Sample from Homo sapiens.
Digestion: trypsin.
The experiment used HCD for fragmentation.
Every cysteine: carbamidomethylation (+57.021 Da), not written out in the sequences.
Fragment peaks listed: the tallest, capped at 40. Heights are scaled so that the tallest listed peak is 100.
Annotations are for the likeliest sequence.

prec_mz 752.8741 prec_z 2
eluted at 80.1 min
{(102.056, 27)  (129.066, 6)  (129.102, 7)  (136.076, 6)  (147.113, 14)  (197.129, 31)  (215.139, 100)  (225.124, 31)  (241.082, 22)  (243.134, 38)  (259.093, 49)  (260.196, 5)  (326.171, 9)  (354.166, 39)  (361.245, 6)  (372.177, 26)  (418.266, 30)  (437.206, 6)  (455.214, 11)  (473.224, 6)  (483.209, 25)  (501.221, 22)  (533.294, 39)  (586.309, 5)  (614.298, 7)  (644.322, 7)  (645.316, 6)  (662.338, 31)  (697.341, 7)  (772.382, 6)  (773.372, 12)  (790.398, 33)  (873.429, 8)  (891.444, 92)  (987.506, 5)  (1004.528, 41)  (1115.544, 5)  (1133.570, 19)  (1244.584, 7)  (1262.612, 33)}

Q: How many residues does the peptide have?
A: 13 residues long.

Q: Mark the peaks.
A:
a1 102.056
y1-H2O 129.102
y1 147.113
a2 215.139
b2-H2O 225.124
int. EE-H2O 241.082
b2 243.134
int. EE 259.093
y2 260.196
b3-H2O 354.166
y3 361.245
b3 372.177
y4 418.266
a4 473.224
b4-H2O 483.209
b4 501.221
y5 533.294
a5 586.309
b5 614.298
y6-H2O 644.322
y6-NH3 645.316
y6 662.338
b6-H2O 697.341
y7-H2O 772.382
y7-NH3 773.372
y7 790.398
y8-H2O 873.429
y8 891.444
y9-NH3 987.506
y9 1004.528
y10 1133.570
y11 1262.612

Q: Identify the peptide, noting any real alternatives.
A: EIEELTQEN[Deamidated]GTLK - very high, 99%

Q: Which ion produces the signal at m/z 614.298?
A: The peak at m/z 614.298 is the ion b5, which here means the first 5 residues (EIEEL), charge 1+.

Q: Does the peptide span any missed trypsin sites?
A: Count: 0.

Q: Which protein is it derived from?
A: Centromere protein F (CENPF, P49454), residues 968 to 980.

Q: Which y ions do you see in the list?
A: y1, y2, y3, y4, y5, y6, y7, y8, y9, y10 and y11.